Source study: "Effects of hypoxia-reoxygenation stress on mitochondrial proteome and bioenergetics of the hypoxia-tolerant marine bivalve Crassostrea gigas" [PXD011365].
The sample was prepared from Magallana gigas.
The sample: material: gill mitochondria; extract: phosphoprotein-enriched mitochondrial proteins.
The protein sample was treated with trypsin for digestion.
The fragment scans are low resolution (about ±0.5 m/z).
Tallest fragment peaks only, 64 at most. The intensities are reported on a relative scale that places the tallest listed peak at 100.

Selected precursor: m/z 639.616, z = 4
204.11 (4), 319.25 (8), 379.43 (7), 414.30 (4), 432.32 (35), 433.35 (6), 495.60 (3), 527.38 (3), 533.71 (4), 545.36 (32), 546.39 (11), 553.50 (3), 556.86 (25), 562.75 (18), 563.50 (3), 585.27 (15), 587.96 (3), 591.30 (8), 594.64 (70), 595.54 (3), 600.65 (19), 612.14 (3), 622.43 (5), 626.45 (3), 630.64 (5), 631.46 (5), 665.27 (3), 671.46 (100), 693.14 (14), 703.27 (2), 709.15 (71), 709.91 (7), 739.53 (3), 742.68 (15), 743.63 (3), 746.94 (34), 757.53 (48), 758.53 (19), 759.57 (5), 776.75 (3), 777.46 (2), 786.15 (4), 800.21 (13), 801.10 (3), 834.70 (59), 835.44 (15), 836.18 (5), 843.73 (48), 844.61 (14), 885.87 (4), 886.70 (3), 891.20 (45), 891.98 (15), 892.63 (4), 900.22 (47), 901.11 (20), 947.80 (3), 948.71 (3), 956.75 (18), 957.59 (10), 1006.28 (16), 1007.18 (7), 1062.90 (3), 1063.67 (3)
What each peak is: y2 204.11 | y3 319.25 | y4 432.32 | y5 545.36 | y7 757.53 | y7^2 379.43 | b10^2 587.96 | b12^2 693.14 | b13^2 742.68 | b14^2 800.21 | b15^2 843.73 | b15^3 562.75 | b16^2 900.22 | b16^3 600.65 | b17^2 956.75 | b18^2 1006.28 | b18^3 671.46 | b19^2 1062.90 | b19^3 709.15 | y4-H2O 414.30 | y5-H2O 527.38 | y6-H2O 626.45 | b15-H2O^2 834.70 | b16-H2O^2 891.20 | y4 iso1 433.35 | y5 iso1 546.39 | y7 iso1 758.53
Proposed sequence: IMVTHGVHWLPLVDSIIVLIDGK
How sure: near certain
Explained intensity: 67% | Backbone bonds with an ion: 11 of 22 | Observed mass: 2554.435 Da | Stretches of unproven order: I1-L10, P11-L12, G22-K23